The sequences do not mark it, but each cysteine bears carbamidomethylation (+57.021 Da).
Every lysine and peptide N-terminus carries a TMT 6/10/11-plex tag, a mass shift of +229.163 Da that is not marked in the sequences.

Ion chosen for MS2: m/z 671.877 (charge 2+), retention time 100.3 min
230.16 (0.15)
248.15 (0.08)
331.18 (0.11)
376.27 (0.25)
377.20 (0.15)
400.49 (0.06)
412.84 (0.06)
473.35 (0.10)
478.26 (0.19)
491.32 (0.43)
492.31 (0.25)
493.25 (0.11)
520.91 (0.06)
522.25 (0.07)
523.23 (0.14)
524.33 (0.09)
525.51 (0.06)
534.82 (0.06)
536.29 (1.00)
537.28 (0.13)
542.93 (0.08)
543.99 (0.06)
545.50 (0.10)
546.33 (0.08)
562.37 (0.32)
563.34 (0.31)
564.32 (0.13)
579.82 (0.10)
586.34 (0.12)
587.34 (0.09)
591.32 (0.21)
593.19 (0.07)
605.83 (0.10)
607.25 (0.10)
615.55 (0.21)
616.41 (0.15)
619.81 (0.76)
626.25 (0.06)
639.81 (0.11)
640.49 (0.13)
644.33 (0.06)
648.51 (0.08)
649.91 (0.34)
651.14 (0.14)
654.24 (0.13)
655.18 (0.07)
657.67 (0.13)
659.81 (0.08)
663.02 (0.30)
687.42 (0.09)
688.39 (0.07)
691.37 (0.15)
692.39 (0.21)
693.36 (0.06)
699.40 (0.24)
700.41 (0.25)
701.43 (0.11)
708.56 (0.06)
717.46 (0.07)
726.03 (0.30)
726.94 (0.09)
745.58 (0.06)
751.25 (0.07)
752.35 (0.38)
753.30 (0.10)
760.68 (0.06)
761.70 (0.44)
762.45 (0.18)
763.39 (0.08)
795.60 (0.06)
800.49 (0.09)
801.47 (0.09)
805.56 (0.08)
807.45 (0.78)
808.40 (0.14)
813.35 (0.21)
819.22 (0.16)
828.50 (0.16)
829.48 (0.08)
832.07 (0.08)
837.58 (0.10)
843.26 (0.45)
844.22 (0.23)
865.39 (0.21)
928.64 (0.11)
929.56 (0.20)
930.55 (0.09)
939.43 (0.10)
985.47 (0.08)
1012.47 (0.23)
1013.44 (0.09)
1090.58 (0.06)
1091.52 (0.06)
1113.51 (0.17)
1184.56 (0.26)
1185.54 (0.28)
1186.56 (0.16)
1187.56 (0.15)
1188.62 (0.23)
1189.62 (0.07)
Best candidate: TFITDCK (very strong, 99%)
Molecular formula: C54[13C]8H101N11[15N]2O17S | Calculated monoisotopic mass: 1341.7368 Da | Matched intensity: 27% | Bonds covered: 6 of 6 | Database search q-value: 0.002 | Protein match: T-complex protein 1 subunit gamma (Cct3, P80318) | Location: 361-367 | Protein's organism: Mus musculus | Neutral mass: 1341.739 Da | Cleavage: one end was not made by the enzyme
Ions assigned:
mz,ion
331.18,b1
376.27,y1
478.26,b2
536.29,y2
537.28,y2 isotope
591.32,b3
663.02,p-H2O^2
692.39,b4
693.36,b4 isotope
752.35,y4
753.30,y4 isotope
807.45,b5
808.40,b5 isotope
865.39,y5
1012.47,y6
1013.44,y6 isotope

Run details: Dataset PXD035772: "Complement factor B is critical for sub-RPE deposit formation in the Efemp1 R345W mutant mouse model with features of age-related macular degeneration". The biological source of the sample is Mus musculus. Proteins were proteolysed with trypsin. Instrument: Orbitrap Fusion Lumos, CID. Fragment tolerance: 0.5 m/z.